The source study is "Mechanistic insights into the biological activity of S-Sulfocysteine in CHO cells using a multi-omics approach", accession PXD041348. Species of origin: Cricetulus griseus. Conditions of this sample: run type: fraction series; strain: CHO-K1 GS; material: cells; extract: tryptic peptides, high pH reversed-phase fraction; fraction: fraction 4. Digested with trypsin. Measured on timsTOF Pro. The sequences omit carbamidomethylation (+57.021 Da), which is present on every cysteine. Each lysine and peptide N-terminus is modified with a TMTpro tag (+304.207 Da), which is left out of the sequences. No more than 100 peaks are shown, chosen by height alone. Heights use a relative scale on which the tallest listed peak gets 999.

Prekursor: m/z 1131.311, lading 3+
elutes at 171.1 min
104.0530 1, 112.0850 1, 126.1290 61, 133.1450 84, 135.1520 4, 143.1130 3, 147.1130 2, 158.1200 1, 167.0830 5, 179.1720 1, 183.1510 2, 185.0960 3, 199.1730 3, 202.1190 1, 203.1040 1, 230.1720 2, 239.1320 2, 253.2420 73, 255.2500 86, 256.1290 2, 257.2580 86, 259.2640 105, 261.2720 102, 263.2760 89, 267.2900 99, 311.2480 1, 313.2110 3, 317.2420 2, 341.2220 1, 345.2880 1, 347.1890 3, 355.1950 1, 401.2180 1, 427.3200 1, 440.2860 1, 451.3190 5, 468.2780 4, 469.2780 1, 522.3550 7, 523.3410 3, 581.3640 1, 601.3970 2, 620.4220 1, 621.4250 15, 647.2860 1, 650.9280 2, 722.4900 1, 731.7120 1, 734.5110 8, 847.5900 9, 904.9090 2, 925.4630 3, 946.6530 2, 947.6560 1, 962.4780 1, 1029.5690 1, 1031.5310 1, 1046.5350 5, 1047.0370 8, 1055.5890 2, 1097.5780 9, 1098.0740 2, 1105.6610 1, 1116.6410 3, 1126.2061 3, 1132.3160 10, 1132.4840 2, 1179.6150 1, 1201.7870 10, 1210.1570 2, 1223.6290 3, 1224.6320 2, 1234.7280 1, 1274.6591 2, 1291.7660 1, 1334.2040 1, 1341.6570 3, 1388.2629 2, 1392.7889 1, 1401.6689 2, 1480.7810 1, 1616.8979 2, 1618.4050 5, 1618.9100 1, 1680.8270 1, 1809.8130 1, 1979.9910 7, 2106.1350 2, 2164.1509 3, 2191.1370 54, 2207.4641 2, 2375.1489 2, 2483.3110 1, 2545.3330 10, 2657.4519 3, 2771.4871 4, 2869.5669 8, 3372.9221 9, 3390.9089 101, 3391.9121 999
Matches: {"AFSEADMERPLQELGLVPSAVLIVAK": "toss-up, 60%"}
Peak annotations:
ion	m/z
immonium M	104.05
reporter ion	126.13
reporter ion	133.15
reporter ion	135.15
y1	451.32
y2	522.36
y9^2	601.40
y3	621.43
y10^2	650.93
y4	734.51
y5	847.59
b6	925.46
y6	946.65
y6+i	947.66
b16^2	1046.54
b16^2+i	1047.04
b19-17^2	1179.62
y9	1201.79
b20^2	1223.63
y21^2	1291.77
b9	1341.66
b17	2191.14
b21	2545.33
b23	2771.49
y24	2869.57
prec	3391.91